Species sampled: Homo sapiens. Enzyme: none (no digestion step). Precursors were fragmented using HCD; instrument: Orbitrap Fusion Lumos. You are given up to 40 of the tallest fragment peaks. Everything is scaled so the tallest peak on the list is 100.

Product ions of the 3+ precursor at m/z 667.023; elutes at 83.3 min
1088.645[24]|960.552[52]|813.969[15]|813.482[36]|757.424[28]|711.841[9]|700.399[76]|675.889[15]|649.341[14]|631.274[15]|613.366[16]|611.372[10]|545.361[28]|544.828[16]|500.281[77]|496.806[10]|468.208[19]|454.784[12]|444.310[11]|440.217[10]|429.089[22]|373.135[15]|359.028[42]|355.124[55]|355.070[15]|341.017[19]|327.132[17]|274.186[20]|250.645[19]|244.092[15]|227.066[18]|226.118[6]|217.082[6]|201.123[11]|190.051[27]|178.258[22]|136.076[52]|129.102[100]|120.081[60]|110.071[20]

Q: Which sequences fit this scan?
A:
1. EDQLYYVKFLSLPEVR: 99%

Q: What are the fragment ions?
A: 274.186 (y2) | 500.281 (y4) | 250.645 (y4^2) | 613.366 (y5) | 700.399 (y6) | 813.482 (y7) | 960.552 (y8) | 1088.645 (y9) | 544.828 (y9^2) | 675.889 (y11^2) | 757.424 (y12^2) | 813.969 (y13^2) | 373.135 (b3) | 227.066 (b2-H2O) | 355.124 (b3-H2O) | 468.208 (b4-H2O) | 631.274 (b5-H2O) | 217.082 (a2) | 201.123 (internal LS) | 244.092 (internal DQ) | 327.132 (internal YY) | 440.217 (internal LYY) | 120.081 (F immonium) | 136.076 (Y immonium)